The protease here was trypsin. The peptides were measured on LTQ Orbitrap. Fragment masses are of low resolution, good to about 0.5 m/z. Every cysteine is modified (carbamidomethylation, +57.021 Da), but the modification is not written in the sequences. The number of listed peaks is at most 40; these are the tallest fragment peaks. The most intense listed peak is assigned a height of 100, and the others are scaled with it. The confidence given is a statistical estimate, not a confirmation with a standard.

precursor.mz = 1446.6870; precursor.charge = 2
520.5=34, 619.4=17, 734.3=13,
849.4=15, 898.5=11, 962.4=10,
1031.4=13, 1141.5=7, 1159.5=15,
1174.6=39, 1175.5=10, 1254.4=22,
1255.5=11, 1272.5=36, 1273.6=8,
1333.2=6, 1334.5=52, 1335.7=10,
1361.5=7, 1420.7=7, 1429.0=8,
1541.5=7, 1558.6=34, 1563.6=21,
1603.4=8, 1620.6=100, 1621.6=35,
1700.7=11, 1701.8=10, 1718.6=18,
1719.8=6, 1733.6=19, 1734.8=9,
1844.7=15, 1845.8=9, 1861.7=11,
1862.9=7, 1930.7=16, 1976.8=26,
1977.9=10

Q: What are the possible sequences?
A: LGGSALAQAFDQIGNDCPDIDDVPYLK
Certainty: very strong

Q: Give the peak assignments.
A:
520.5	y4
619.4	y5
734.3	y6
849.4	y7
898.5	b10-H2O
962.4	y8
1031.4	b11
1141.5	b12-H2O
1159.5	b12
1174.6	y10
1175.5	y10 isotope
1254.4	y22 2+ or b13-H2O
1272.5	b13
1273.6	b13 isotope
1333.2	y24 2+
1334.5	y11
1335.7	y11 isotope
1361.5	y25 2+
1541.5	b16-NH3
1558.6	b16
1563.6	y13
1620.6	y14
1621.6	y14 isotope
1700.7	b17-H2O
1701.8	b17-H2O isotope
1718.6	b17
1719.8	b17 isotope
1733.6	y15
1734.8	y15 isotope
1844.7	y16-NH3
1845.8	y16-NH3 isotope
1861.7	y16
1930.7	b19
1976.8	y17
1977.9	y17 isotope

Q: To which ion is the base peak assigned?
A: That peak, m/z 1620.6, is y14: the last 14 residues (GNDCPDIDDVPYLK), charge 1+.

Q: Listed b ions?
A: b11, b12, b13, b16, b17 and b19.